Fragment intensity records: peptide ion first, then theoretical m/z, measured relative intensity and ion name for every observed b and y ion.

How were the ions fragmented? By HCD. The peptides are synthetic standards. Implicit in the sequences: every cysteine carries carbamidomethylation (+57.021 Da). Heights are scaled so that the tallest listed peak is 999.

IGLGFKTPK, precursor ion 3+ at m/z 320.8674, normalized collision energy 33
peak 147.11 380 <y1+>
peak 171.11 430 <b2+>
peak 244.17 999 <y2+>
peak 310.69 50 <y5++>
peak 339.20 160 <y6++>
peak 345.21 390 <y3+>
peak 395.74 60 <y7++>
peak 424.26 30 <y8++>
peak 473.31 150 <y4+>
peak 620.38 80 <y5+>
peak 677.40 589 <y6+>

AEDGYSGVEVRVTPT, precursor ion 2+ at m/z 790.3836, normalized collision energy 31
peak 201.09 210 <b2+>
peak 316.11 110 <b3+>
peak 373.14 120 <b4+>
peak 536.20 50 <b5+>
peak 573.34 310 <y5+>
peak 623.23 40 <b6+>
peak 672.40 260 <y6+>
peak 680.25 20 <b7+>
peak 779.32 30 <b8+>
peak 801.45 679 <y7+>
peak 900.51 170 <y8+>
peak 908.36 30 <b9+>
peak 957.54 619 <y9+>
peak 1044.57 999 <y10+>
peak 1207.63 140 <y11+>
peak 1264.65 110 <y12+>
peak 1379.68 160 <y13+>

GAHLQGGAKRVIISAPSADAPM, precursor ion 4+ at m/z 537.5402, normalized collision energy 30
peak 150.06 30 <y1+>
peak 247.11 999 <y2+>
peak 266.12 70 <b3+>
peak 318.15 30 <y3+>
peak 379.21 50 <b4+>
peak 487.29 50 <b15+++>
peak 488.78 10 <b10++>
peak 507.27 40 <b5+>
peak 519.64 40 <b16+++>
peak 538.31 100 <b11++>
peak 548.65 60 <b17+++>
peak 572.33 20 <b18+++>
peak 594.85 40 <b12++>
peak 610.67 180 <b19+++>
peak 634.35 20 <b20+++>
peak 651.39 70 <b13++>
peak 694.91 50 <b14++>
peak 730.43 410 <b15++>
peak 822.47 60 <b17++>
peak 857.99 20 <b18++>
peak 915.50 190 <b19++>

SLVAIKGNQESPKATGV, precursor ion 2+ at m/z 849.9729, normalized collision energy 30
peak 201.12 545 <b2+>
peak 300.19 545 <b3+>
peak 371.23 999 <b4+>
peak 475.29 91 <y5+>
peak 484.31 212 <b5+>
peak 572.34 484 <y6+>
peak 608.32 242 <y12++>
peak 612.83 61 <b12++>
peak 659.37 242 <y7+>
peak 664.86 121 <y13++>
peak 700.38 212 <y14++>
peak 712.40 394 <b14++>
peak 749.91 182 <y15++>
peak 762.92 242 <b15++>
peak 791.43 61 <b16++>
peak 1030.52 61 <y10+>
peak 1040.57 91 <b10+>
peak 1087.54 575 <y11+>
peak 1127.61 212 <b11+>
peak 1215.63 515 <y12+>
peak 1328.72 182 <y13+>
peak 1352.75 61 <b13+>
peak 1399.75 182 <y14+>

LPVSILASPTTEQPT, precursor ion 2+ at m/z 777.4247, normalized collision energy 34
peak 120.07 50 <y1+>
peak 211.14 50 <b2+>
peak 217.12 999 <y2+>
peak 310.21 30 <b3+>
peak 345.18 20 <y3+>
peak 397.24 110 <b4+>
peak 510.33 130 <b5+>
peak 623.41 60 <b6+>
peak 694.45 60 <b7+>
peak 781.48 50 <b8+>

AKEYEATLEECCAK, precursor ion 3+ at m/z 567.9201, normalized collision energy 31
peak 147.11 460 <y1+>
peak 200.14 130 <b2+>
peak 218.15 120 <y2+>
peak 269.61 40 <y4++>
peak 329.18 50 <b3+>
peak 378.18 210 <y3+>
peak 455.19 70 <y7++>
peak 492.25 110 <b4+>
peak 518.25 80 <b9++>
peak 538.21 370 <y4+>
peak 621.29 120 <b5+>
peak 667.25 619 <y5+>
peak 692.33 200 <b6+>
peak 793.37 390 <b7+>
peak 796.30 999 <y6+>
peak 906.46 170 <b8+>
peak 909.38 200 <y7+>
peak 1010.43 60 <y8+>

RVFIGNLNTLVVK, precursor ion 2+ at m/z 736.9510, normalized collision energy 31
peak 147.11 539 <y1+>
peak 246.18 649 <y2+>
peak 345.25 210 <y3+>
peak 400.74 20 <b7++>
peak 403.25 30 <b3+>
peak 457.76 110 <b8++>
peak 458.33 60 <y4+>
peak 508.29 999 <b9++>
peak 516.33 80 <b4+>
peak 559.38 40 <y5+>
peak 564.83 180 <b10++>
peak 573.35 30 <b5+>
peak 614.36 80 <b11++>
peak 663.90 30 <b12++>
peak 687.39 120 <b6+>
peak 800.48 140 <b7+>
peak 914.52 160 <b8+>
peak 1015.57 440 <b9+>
peak 1128.65 549 <b10+>
peak 1227.72 639 <b11+>
peak 1326.79 260 <b12+>

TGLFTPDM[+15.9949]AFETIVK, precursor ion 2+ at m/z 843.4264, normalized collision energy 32
peak 147.11 190 <y1+>
peak 159.08 220 <b2+>
peak 246.18 200 <y2+>
peak 272.16 999 <b3+>
peak 359.27 60 <y3+>
peak 419.23 160 <b4+>
peak 460.31 210 <y4+>
peak 520.28 130 <b5+>
peak 583.79 559 <y10++>
peak 589.36 130 <y5+>
peak 634.32 170 <y11++>
peak 736.42 140 <y6+>
peak 807.46 170 <y7+>
peak 954.50 100 <y8+>
peak 1069.52 90 <y9+>
peak 1166.58 859 <y10+>
peak 1226.54 20 <b11+>
peak 1267.62 220 <y11+>
peak 1414.69 70 <y12+>

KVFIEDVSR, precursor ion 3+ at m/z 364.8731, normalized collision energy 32
peak 175.12 589 <y1+>
peak 181.11 20 <y3++>
peak 228.17 100 <b2+>
peak 262.15 999 <y2+>
peak 361.22 689 <y3+>
peak 375.24 330 <b3+>
peak 476.25 799 <y4+>
peak 488.32 220 <b4+>
peak 605.29 190 <y5+>
peak 617.37 30 <b5+>
peak 732.39 50 <b6+>

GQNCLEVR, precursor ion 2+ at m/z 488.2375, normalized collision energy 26
peak 175.12 130 <y1+>
peak 186.09 420 <b2+>
peak 274.19 200 <y2+>
peak 300.13 50 <b3+>
peak 338.68 20 <y5++>
peak 395.70 100 <y6++>
peak 403.23 240 <y3+>
peak 459.73 20 <y7++>
peak 460.16 30 <b4+>
peak 516.31 250 <y4+>
peak 676.34 270 <y5+>
peak 790.39 999 <y6+>
peak 801.36 20 <b7+>